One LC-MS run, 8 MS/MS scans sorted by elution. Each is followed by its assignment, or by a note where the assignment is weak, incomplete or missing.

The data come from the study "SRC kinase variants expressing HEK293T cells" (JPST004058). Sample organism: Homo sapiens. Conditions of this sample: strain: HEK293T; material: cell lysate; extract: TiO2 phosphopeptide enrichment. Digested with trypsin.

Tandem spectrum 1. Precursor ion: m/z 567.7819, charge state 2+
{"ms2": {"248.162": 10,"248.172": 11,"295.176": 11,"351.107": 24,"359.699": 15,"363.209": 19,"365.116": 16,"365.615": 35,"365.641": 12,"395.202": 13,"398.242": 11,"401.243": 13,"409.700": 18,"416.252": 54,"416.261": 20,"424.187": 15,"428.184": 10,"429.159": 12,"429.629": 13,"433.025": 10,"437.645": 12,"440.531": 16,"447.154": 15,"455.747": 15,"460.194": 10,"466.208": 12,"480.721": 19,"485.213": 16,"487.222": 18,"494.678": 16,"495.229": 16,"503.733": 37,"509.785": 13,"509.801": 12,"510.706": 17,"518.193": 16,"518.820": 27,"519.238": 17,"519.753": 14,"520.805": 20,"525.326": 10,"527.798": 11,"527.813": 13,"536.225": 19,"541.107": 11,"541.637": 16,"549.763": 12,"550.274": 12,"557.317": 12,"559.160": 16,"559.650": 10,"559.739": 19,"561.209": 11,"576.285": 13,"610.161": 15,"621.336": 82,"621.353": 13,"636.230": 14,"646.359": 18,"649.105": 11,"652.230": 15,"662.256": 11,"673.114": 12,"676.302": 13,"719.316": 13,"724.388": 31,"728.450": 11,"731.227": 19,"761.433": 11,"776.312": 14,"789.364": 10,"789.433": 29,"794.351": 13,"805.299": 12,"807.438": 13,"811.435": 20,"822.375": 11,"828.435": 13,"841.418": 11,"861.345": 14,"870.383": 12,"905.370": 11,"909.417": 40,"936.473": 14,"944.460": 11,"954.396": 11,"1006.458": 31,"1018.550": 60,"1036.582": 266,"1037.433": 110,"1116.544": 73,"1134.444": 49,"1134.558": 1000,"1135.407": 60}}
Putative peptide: KPSPAAS[Phospho]PATK, probability 75% or KPS[Phospho]PAASPATK, probability 15%
The doubt is over which residue is modified.
Marked peaks, taking the likeliest candidate: y2+ (248.162), y4+ (416.252), y8+ (822.375), y9+ (909.417), y10+ (1006.458), y10++ (503.733), b7+ (719.316), y4-H2O+ (398.242), y8-H3PO4+ (724.388), y9-H3PO4+ (811.435), y10-NH3++ (495.229), b3-H2O+ (295.176), b7-H3PO4+ (621.336), b8-H3PO4++ (359.699), b9-H3PO4+ (789.433), b9-NH3+ (870.383), p+ (1134.558)

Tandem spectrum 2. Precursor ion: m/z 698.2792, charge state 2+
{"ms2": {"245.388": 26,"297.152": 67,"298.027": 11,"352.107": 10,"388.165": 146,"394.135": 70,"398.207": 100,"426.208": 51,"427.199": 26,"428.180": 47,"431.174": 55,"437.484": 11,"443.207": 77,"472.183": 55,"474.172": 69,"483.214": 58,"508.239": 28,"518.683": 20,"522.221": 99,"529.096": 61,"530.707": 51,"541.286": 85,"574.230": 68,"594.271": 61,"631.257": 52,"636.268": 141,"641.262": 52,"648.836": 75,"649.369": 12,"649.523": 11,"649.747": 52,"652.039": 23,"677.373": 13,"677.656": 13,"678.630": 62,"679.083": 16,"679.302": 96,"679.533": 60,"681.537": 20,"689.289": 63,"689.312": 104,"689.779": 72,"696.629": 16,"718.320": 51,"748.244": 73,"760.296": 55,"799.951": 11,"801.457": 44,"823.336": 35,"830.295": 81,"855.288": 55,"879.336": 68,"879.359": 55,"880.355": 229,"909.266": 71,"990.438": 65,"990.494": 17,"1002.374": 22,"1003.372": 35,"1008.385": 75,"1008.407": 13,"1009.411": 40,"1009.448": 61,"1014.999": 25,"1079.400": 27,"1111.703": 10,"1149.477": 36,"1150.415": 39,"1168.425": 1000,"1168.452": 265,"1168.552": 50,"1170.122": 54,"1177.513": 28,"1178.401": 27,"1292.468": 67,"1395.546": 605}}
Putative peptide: NIC[Carbamidomethyl]EGGEEMDNK, probability 99%
Calculated mass: 1394.5442 Da
Bonds covered: 7 of 11
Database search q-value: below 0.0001
Marked peaks: y5+ (636.268), y8+ (879.359), y9+ (1008.385), y10+ (1168.425), y11++ (641.262), b3+ (388.165), b5+ (574.230), b6+ (631.257), b7+ (760.296), y8-H2O++ (431.174), y10-H2O+ (1150.415), b9-H2O+ (1002.374), p-NH3++ (689.779)

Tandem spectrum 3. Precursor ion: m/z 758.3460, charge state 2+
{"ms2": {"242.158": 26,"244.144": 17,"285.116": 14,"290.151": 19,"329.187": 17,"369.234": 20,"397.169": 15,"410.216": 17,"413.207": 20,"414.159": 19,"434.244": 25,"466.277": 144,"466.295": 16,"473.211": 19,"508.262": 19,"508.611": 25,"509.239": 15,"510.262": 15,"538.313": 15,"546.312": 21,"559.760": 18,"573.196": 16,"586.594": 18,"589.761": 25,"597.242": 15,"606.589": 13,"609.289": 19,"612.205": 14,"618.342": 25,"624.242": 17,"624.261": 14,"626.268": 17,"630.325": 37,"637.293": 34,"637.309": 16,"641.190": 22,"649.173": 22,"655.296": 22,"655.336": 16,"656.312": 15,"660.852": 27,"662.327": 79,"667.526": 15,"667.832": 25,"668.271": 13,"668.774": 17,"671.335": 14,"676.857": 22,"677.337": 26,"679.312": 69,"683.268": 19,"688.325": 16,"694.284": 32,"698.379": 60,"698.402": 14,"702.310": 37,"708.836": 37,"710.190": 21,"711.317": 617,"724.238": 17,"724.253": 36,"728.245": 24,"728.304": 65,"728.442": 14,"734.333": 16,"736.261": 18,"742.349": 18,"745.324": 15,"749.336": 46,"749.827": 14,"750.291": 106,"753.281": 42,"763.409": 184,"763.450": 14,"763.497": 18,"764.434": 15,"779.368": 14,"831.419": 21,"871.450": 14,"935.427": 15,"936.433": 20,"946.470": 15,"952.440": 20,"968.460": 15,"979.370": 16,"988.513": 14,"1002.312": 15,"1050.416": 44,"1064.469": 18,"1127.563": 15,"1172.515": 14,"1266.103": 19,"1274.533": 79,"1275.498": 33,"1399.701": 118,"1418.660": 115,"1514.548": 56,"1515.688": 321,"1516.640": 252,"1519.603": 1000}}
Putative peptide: LQSS[Phospho]QEPEAPPPR, probability 65% or LQS[Phospho]SQEPEAPPPR, probability 25%
The doubt is over which residue is modified.
Marked peaks, taking the likeliest candidate: y4+ (466.277), y7+ (763.409), y11+ (1274.533), b3+ (329.187), b5+ (624.242), b6+ (753.281), b8+ (979.370), b9+ (1050.416), b6-H3PO4+ (655.296), b6-NH3+ (736.261), b9-H3PO4+ (952.440), p-H2O++ (749.336), p-NH3++ (749.827), p+ (1515.688)

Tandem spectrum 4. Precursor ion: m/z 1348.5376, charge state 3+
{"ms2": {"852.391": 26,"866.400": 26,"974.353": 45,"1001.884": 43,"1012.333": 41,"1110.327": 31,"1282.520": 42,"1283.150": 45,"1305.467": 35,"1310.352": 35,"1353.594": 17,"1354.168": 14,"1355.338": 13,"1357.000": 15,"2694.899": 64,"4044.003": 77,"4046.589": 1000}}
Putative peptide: LHSAEQDADDEAADDTDDTSSVTSSASS[Phospho]TTSSQSGSGTSR, probability 5% or LHSAEQDADDEAADDTDDTSSVTSSASSTTS[Phospho]SQSGSGTSR, probability 5% or LHSAEQDADDEAADDTDDTSSVTSSAS[Phospho]STTSSQSGSGTSR, probability 5% or LHSAEQDADDEAADDTDDTSSVTSSASST[Phospho]TSSQSGSGTSR, probability 5% or anything else, probability 80%
The doubt is over which residue is modified.
Marked peaks, taking the likeliest candidate: y9+ (866.400), b8+ (852.391), b12+ (1282.520)

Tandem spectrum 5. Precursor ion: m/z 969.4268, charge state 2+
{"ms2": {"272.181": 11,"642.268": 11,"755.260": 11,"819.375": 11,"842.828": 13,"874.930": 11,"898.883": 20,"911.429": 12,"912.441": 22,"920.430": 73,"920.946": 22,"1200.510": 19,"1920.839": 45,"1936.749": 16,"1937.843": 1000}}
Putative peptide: AAHTEDINAC[Carbamidomethyl]TLTTS[Phospho]PR, probability 40% or AAHTEDINAC[Carbamidomethyl]TLT[Phospho]TSPR, probability 5% or AAHTEDINAC[Carbamidomethyl]TLTT[Phospho]SPR, probability 5% or AAHTEDINAC[Carbamidomethyl]T[Phospho]LTTSPR, probability 5% or anything else, probability 45%
The doubt is over which residue is modified.
Marked peaks, taking the likeliest candidate: y10+ (1200.510), p-H3PO4++ (920.430), p+ (1937.843)

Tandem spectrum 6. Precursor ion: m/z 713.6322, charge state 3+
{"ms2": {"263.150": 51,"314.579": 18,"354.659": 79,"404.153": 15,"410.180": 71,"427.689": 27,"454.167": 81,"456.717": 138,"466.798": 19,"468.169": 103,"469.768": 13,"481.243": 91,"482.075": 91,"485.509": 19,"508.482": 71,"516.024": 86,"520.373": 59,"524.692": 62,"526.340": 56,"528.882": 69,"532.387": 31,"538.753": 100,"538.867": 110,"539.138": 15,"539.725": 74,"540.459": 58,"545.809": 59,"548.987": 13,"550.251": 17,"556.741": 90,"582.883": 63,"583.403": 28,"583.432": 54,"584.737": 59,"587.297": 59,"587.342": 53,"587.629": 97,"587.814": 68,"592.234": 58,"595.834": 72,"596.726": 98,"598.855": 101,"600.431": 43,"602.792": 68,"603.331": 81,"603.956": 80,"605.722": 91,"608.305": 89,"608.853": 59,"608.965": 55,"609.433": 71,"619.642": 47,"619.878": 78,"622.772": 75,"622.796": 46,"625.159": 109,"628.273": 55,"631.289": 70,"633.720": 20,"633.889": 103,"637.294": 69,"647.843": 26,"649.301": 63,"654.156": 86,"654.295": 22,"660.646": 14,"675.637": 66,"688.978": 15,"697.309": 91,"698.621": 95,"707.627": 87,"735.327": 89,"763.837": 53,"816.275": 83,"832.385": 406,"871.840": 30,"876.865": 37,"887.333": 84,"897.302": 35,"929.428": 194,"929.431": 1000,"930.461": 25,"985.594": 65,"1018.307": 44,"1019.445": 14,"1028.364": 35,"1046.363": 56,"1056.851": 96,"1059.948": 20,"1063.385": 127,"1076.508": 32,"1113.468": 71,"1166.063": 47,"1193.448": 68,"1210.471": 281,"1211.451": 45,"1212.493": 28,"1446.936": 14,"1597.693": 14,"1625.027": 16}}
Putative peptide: ERTS[Phospho]S[Phospho]LTQFPPSQSEER, probability 35% or ERT[Phospho]S[Phospho]SLTQFPPSQSEER, probability 25% or ERT[Phospho]SS[Phospho]LTQFPPSQSEER, probability 20% or anything else, probability 20%
The doubt is over which residue is modified.
Marked peaks, taking the likeliest candidate: y6+ (735.327), y7+ (832.385), y8+ (929.431), y9+ (1076.508), y9++ (538.753), y10++ (602.792), y14++ (876.865), b7++ (468.169), b8+ (1063.385), b9+ (1210.471), b9++ (605.722), b6-H2O+ (816.275), b8-NH3+ (1046.363), b9-NH3+ (1193.448), b9-H3PO4++ (556.741), b9-H2O++ (596.726), b12-H3PO4++ (697.309), p-H2O+++ (707.627)

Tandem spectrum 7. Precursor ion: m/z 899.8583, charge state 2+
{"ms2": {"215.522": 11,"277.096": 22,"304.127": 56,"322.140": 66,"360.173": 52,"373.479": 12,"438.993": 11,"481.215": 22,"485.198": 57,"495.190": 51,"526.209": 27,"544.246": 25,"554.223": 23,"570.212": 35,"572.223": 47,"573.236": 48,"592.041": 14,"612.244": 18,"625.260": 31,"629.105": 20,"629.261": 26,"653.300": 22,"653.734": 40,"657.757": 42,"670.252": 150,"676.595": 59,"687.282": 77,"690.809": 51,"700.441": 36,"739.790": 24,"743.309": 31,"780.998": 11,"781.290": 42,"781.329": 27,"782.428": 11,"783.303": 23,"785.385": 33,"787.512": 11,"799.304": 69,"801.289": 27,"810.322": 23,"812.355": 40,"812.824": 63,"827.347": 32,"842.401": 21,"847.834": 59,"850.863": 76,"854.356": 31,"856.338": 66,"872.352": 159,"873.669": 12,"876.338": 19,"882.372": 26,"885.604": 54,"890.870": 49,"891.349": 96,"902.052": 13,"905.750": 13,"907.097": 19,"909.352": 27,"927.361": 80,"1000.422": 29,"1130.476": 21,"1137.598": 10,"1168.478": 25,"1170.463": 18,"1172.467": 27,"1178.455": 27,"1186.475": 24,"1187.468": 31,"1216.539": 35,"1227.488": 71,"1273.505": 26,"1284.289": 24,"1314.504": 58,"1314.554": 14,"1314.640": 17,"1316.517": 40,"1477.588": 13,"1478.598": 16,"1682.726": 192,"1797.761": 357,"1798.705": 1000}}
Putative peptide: SSFYSGGWQEGSSS[Phospho]PR, probability 75% or SSFYSGGWQEGSS[Phospho]SPR, probability 25%
The doubt is over which residue is modified.
Marked peaks, taking the likeliest candidate: y4+ (526.209), y6+ (670.252), y7+ (799.304), y8+ (927.361), y10+ (1170.463), y11+ (1227.488), y12+ (1314.504), y12++ (657.757), y13+ (1477.588), y14++ (812.824), y15++ (856.338), b3+ (322.140), b4+ (485.198), b6+ (629.261), b8+ (872.352), b9+ (1000.422), b11+ (1186.475), b12+ (1273.505), y7-H2O+ (781.290), y8-H2O+ (909.352), y12-H3PO4+ (1216.539), y15-NH3++ (847.834), b3-H2O+ (304.127), b5-H2O+ (554.223), b8-H2O+ (854.356), b11-H2O+ (1168.478), p-H3PO4++ (850.863), p-NH3++ (891.349), p+ (1798.705), b11+ M+1 (1187.468), y13+ M+1 (1478.598)

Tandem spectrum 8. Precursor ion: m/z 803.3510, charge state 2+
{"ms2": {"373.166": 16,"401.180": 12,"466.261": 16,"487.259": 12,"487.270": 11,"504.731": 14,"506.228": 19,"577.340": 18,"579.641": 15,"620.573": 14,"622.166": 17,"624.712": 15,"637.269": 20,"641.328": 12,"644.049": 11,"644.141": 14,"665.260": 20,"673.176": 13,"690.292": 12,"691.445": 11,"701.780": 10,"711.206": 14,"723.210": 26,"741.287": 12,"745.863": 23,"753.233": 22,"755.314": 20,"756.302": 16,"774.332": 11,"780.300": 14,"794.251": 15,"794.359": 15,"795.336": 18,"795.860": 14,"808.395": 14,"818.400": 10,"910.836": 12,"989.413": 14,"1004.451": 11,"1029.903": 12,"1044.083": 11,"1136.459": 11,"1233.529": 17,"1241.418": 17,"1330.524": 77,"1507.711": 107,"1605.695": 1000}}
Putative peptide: DKEPFT[Phospho]FSSPASGR, probability 45% or DKEPFTFSS[Phospho]PASGR, probability 30% or DKEPFTFS[Phospho]SPASGR, probability 15%
The doubt is over which residue is modified.
Marked peaks, taking the likeliest candidate: y5+ (487.259), y8+ (808.395), y9+ (989.413), y10+ (1136.459), y11+ (1233.529), b3+ (373.166), b6-H2O+ (780.300), p-H2O++ (794.359), p+ (1605.695)